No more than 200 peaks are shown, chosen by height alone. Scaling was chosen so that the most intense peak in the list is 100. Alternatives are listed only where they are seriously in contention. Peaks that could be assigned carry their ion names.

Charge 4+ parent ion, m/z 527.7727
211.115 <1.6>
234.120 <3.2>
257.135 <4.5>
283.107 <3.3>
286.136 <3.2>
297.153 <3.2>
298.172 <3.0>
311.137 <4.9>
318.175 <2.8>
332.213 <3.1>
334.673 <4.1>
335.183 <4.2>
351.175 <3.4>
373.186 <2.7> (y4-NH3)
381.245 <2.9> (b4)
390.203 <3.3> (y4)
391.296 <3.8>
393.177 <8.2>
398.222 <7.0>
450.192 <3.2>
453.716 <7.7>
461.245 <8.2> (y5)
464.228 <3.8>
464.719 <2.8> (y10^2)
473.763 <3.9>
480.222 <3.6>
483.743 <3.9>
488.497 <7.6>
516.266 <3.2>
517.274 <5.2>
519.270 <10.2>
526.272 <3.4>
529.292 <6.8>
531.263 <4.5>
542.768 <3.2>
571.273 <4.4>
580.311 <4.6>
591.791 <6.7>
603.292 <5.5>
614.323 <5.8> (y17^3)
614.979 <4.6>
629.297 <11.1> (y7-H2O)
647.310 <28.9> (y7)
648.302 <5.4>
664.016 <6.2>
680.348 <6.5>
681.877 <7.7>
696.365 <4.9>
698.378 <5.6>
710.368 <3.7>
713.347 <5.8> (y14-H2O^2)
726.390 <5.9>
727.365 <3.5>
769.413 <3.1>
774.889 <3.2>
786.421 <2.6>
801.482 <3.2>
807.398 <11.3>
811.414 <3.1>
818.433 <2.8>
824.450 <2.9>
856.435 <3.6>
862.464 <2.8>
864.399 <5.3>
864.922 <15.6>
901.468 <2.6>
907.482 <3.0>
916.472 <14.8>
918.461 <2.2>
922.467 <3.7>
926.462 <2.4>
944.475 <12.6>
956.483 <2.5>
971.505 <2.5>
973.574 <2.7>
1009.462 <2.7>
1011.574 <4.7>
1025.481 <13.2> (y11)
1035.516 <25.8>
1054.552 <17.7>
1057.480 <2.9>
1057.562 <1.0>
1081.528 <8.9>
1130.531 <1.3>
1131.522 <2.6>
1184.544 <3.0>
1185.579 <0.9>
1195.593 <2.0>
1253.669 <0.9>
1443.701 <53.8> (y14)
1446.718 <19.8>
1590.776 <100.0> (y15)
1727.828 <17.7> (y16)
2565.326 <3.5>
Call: APVLHFYVRPSGHEGAASGR
Probability correct: 0.90
Monoisotopic mass: 2107.0712 Da; Error: -4.5 ppm; Share of listed intensity explained: 38%; Precursor neutral mass: 2107.062 Da; Stretches of unproven order: A1-V3, Y7-R9, S11-H13, E14-G15, A17-R20

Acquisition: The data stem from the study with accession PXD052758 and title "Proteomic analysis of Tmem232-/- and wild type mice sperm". Source organism: Mus musculus. Recorded for this sample: material: sperm from caudal epididymis; time: 8 weeks old; multiplexed genotypes: Tmem232 knockout and wild type. Digestion protease: trypsin. The instrument in this experiment was timsTOF Pro. Where isotope peaks gave a fragment's charge, it was converted to its singly charged m/z.